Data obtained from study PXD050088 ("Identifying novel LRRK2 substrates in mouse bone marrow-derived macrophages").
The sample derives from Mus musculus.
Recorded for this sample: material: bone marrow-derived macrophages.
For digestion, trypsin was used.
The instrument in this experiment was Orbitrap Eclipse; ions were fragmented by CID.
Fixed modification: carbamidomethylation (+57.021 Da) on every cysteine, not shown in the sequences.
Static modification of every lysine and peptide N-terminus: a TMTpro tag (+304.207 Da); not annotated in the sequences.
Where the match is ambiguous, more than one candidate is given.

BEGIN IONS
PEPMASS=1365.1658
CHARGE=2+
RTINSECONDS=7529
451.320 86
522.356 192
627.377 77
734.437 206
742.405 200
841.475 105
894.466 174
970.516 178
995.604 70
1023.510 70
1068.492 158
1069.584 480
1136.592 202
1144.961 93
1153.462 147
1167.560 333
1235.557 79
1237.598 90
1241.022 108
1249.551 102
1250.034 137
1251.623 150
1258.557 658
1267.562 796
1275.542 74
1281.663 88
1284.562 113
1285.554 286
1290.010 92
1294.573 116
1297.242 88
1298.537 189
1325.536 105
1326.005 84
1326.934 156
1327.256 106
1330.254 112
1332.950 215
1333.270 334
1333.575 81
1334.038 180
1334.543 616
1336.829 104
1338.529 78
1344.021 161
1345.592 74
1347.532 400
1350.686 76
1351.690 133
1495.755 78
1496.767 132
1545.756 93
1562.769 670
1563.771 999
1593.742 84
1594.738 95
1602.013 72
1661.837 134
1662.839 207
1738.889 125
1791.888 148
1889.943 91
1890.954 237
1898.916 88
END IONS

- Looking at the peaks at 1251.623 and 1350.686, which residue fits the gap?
  Here the gap is 99.063, a match for valine (V) with its residue mass of 99.068.

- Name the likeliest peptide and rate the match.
  GPS[Phospho]VDVEVPDVDLECPDAK, probability 0.99

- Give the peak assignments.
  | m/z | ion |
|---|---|
| 451.320 | y1 |
| 522.356 | y2 |
| 627.377 | b4-H3PO4 |
| 734.437 | y4 |
| 742.405 | b5-H3PO4 |
| 841.475 | b6-H3PO4 |
| 894.466 | y5 |
| 970.516 | b7-H3PO4 |
| 1023.510 | y6 |
| 1068.492 | b7 |
| 1069.584 | b8-H3PO4 |
| 1136.592 | y7 |
| 1167.560 | b8 |
| 1251.623 | y8 |
| 1281.663 | b10-H3PO4 |
| 1350.686 | y9 |
| 1495.755 | b12-H3PO4 |
| 1496.767 | b12-H3PO4 13C |
| 1562.769 | y11 |
| 1563.771 | y11 13C |
| 1593.742 | b12 |
| 1594.738 | b12 13C |
| 1661.837 | y12 |
| 1662.839 | y12 13C |
| 1889.943 | y14 |

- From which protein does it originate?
  AHNAK nucleoprotein (Ahnak, E9Q616), residues 1998 to 2016.

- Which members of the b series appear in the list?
  b7, b8 and b12.